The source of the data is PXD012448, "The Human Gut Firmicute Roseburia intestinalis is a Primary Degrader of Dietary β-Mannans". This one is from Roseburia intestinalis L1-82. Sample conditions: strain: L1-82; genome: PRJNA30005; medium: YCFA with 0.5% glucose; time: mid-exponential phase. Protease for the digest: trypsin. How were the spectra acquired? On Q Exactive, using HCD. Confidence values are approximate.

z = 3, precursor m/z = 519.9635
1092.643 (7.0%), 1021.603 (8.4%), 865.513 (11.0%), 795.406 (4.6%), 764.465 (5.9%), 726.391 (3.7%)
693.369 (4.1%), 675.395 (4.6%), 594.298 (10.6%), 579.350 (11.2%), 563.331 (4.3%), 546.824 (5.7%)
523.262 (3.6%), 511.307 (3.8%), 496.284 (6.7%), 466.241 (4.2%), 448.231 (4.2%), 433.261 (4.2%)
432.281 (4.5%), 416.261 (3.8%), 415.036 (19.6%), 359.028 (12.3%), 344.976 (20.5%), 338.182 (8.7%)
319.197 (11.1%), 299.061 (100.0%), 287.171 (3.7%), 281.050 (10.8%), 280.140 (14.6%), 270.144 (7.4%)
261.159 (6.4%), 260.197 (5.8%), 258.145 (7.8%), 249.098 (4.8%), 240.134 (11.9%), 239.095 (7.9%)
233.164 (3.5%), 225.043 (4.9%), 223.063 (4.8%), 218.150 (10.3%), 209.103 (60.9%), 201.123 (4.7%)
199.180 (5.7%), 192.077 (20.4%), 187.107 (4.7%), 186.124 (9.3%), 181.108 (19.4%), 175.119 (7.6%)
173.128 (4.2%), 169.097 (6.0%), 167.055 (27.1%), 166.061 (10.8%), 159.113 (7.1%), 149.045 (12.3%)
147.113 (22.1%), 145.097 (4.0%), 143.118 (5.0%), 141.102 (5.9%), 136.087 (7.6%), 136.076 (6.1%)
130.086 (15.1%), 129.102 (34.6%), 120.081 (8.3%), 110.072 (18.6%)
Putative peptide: AHASVAGVTK[+57.0215]FITAK - 0.90
Modifications: carbamidomethylation on K10; Precursor mass error: +0.8 ppm; Explained intensity: 48%; Backbone bonds with an ion: 13 of 14; Species: Roseburia intestinalis; Residues whose order the peaks leave open: S4-V5
Peaks accounted for:
1092.643 (7.0%) [y10], 1021.603 (8.4%) [y9], 865.513 (11.0%) [y7], 795.406 (4.6%) [none], 764.465 (5.9%) [y6], 726.391 (3.7%) [none]
693.369 (4.1%) [b8], 675.395 (4.6%) [y13²⁺], 594.298 (10.6%) [b7], 579.350 (11.2%) [y5], 563.331 (4.3%) [none], 546.824 (5.7%) [y10²⁺]
523.262 (3.6%) [none], 511.307 (3.8%) [y9²⁺], 496.284 (6.7%) [y14³⁺], 466.241 (4.2%) [b5], 448.231 (4.2%) [b5-H2O], 433.261 (4.2%) [y7²⁺]
432.281 (4.5%) [y4], 416.261 (3.8%) [none], 415.036 (19.6%) [none], 359.028 (12.3%) [none], 344.976 (20.5%) [none], 338.182 (8.7%) [b8-H2O²⁺]
319.197 (11.1%) [y3], 299.061 (100.0%) [none], 287.171 (3.7%) [none], 281.050 (10.8%) [none], 280.140 (14.6%) [b3], 270.144 (7.4%) [none]
261.159 (6.4%) [none], 260.197 (5.8%) [none], 258.145 (7.8%) [int. ASV], 249.098 (4.8%) [none], 240.134 (11.9%) [int. ASV-H2O], 239.095 (7.9%) [none]
233.164 (3.5%) [none], 225.043 (4.9%) [none], 223.063 (4.8%) [none], 218.150 (10.3%) [y2], 209.103 (60.9%) [b2], 201.123 (4.7%) [y2-NH3]
199.180 (5.7%) [none], 192.077 (20.4%) [none], 187.107 (4.7%) [none], 186.124 (9.3%) [none], 181.108 (19.4%) [a2], 175.119 (7.6%) [none]
173.128 (4.2%) [none], 169.097 (6.0%) [none], 167.055 (27.1%) [none], 166.061 (10.8%) [none], 159.113 (7.1%) [none], 149.045 (12.3%) [none]
147.113 (22.1%) [y1], 145.097 (4.0%) [none], 143.118 (5.0%) [none], 141.102 (5.9%) [none], 136.087 (7.6%) [none], 136.076 (6.1%) [none]
130.086 (15.1%) [y1-NH3], 129.102 (34.6%) [y1-H2O], 120.081 (8.3%) [imm F], 110.072 (18.6%) [imm H]